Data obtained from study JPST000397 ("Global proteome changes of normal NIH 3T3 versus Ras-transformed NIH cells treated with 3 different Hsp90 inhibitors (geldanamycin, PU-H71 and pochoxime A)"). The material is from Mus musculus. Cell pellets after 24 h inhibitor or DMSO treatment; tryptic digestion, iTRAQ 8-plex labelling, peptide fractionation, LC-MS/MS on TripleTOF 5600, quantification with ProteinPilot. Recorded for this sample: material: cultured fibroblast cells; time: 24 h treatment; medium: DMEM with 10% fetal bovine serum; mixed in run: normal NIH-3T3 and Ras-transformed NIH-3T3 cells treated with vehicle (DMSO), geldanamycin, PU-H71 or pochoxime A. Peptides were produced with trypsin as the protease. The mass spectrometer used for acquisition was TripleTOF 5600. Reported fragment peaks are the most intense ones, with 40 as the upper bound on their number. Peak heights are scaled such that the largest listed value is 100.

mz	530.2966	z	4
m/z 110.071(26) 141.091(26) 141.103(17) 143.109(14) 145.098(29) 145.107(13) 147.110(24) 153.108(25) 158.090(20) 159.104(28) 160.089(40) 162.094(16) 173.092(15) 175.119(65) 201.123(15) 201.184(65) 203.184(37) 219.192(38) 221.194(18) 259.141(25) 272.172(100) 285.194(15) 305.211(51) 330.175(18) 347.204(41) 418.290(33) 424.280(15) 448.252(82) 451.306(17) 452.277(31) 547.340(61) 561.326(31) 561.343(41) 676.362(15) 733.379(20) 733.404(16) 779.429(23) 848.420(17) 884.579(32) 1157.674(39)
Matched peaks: [(175.119, "y1"), (347.204, "y3"), (448.252, "y4"), (561.343, "y5"), (676.362, "y6"), (733.379, "y7"), (848.420, "y8"), (452.277, "b1"), (884.579, "b2"), (1157.674, "b5"), (779.429, "b9++"), (158.090, "y1-NH3"), (259.141, "y2-NH3"), (330.175, "y3-NH3"), (424.280, "a1"), (305.211, "cleaved tag")]
Likeliest peptide: (+304.21)-FK(+304.21)ASDLDGDLTATR
Reliability: 0.99
Also possible: none found
Mods: an iTRAQ 8-plex tag on the N-terminus and an iTRAQ 8-plex tag on K2 | Molecular formula: C78[13C]14H152N24[15N]2O30 | Precursor error: -0.2 ppm | Backbone bonds with an ion: 10 of 13 | Organism: Mus musculus | Neutral mass: 2117.157 Da | Order not fixed by the main ion series: A3-D5, A12-T13